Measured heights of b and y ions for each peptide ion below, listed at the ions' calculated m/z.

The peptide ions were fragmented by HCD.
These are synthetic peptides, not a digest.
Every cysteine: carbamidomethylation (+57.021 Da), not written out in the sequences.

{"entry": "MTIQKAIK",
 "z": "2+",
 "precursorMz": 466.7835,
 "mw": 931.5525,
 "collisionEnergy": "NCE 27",
 "mzs": [147.113, 233.095, 260.197, 331.234, 337.189, 346.180, 350.739, 401.263, 459.329, 474.238, 587.388, 602.333, 673.370, 700.472, 786.454, 801.519],
 "intensities": [33, 45, 8, 10, 1, 2, 28, 53, 17, 6, 42, 4, 18, 100, 21, 74],
 "label": ["y1", "b2", "y2", "y3", "b6++", "b3", "y6++", "y7++", "y4", "b4", "y5", "b5", "b6", "y6", "b7", "y7"]}

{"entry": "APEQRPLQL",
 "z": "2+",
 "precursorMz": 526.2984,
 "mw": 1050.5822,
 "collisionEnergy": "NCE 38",
 "mzs": [132.102, 169.097, 260.160, 291.653, 298.140, 470.297, 490.780, 582.299, 626.398, 754.457, 792.436, 883.500, 920.495, 980.552],
 "intensities": [33, 20, 23, 2, 3, 7, 18, 10, 18, 60, 13, 100, 7, 20],
 "label": ["y1", "b2", "y2", "b5++", "b3", "y4", "y8++", "b5", "y5", "y6", "b7", "y7", "b8", "y8"]}

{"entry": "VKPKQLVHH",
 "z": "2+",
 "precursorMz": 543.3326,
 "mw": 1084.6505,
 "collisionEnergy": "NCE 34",
 "mzs": [156.077, 228.171, 293.136, 381.224, 392.204, 429.751, 493.798, 505.288, 633.347, 761.442, 858.494, 930.588],
 "intensities": [100, 12, 18, 6, 7, 62, 14, 6, 14, 8, 80, 8],
 "label": ["y1", "b2", "y2", "y6++", "y3", "y7++", "y8++", "y4", "y5", "y6", "y7", "b8"]}

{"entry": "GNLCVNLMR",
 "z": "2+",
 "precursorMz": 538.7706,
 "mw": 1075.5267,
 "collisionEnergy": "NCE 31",
 "mzs": [172.072, 175.119, 285.156, 306.159, 396.696, 419.243, 453.238, 533.286, 544.255, 632.355, 792.385, 905.470],
 "intensities": [48, 16, 28, 11, 5, 9, 4, 54, 3, 83, 100, 27],
 "label": ["b2", "y1", "b3", "y2", "y6++", "y3", "y7++", "y4", "b5", "y5", "y6", "y7"]}

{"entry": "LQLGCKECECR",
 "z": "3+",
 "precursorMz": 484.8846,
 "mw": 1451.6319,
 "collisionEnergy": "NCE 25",
 "mzs": [242.150, 335.150, 355.234, 441.184, 521.199, 549.710, 606.252, 624.223, 670.281, 753.265, 881.360],
 "intensities": [28, 3, 2, 9, 5, 34, 100, 2, 8, 3, 1],
 "label": ["b2", "y2", "b3", "y6++", "y7++", "y8++", "y9++", "y4", "y10++", "y5", "y6"]}

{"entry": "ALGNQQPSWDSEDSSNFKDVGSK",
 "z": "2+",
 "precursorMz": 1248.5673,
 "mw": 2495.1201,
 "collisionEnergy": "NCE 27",
 "mzs": [291.166, 356.193, 390.235, 484.251, 505.262, 612.310, 633.357, 942.916, 982.474, 1068.532, 1097.501, 1156.507, 1399.634, 1514.661, 1515.635, 1884.825],
 "intensities": [38, 12, 50, 38, 38, 88, 12, 25, 12, 50, 38, 50, 38, 25, 12, 100],
 "label": ["y3", "b4", "y4", "b5", "y5", "b6", "y6", "y17++", "b9", "y10", "b10", "y21++", "y13", "y14", "b14", "y17"]}

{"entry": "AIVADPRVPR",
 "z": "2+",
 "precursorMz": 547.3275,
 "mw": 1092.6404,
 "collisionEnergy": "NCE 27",
 "mzs": [175.119, 185.128, 272.172, 284.197, 312.701, 455.267, 470.261, 624.394],
 "intensities": [2, 3, 1, 2, 100, 2, 2, 5],
 "label": ["y1", "b2", "y2", "b3", "y5++", "y8++", "b5", "y5"]}

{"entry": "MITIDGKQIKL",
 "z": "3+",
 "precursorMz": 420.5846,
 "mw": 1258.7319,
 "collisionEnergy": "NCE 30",
 "mzs": [132.102, 187.144, 245.132, 260.197, 343.732, 346.180, 373.281, 401.245, 457.787, 501.340, 508.311, 564.853, 629.434, 686.456, 801.483, 914.567, 1015.615],
 "intensities": [6, 100, 12, 15, 12, 4, 4, 9, 12, 5, 37, 10, 1, 11, 48, 11, 3],
 "label": ["y1", "y3++", "b2", "y2", "y6++", "b3", "y3", "y7++", "y8++", "y4", "y9++", "y10++", "y5", "y6", "y7", "y8", "y9"]}

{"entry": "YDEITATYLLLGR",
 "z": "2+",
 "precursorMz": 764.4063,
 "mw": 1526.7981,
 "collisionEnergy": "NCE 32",
 "mzs": [175.119, 232.140, 279.098, 345.224, 408.140, 458.309, 571.393, 734.456, 835.504, 906.541, 1007.588, 1120.672, 1249.715],
 "intensities": [20, 11, 43, 11, 43, 7, 15, 19, 30, 37, 100, 18, 11],
 "label": ["y1", "y2", "b2", "y3", "b3", "y4", "y5", "y6", "y7", "y8", "y9", "y10", "y11"]}

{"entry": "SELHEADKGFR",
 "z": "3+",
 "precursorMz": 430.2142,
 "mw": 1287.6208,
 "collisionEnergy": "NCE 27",
 "mzs": [175.119, 217.082, 254.156, 311.669, 322.187, 330.166, 347.188, 379.209, 411.709, 467.225, 480.238, 507.304, 536.780, 596.267, 601.302, 622.331, 667.305, 693.368, 782.332, 822.410],
 "intensities": [4, 39, 9, 2, 3, 1, 8, 35, 11, 4, 95, 16, 100, 5, 15, 5, 2, 13, 8, 24],
 "label": ["y1", "b2", "y4++", "y5++", "y2", "b3", "y6++", "y3", "y7++", "b4", "y8++", "y4", "y9++", "b5", "y10++", "y5", "b6", "y6", "b7", "y7"]}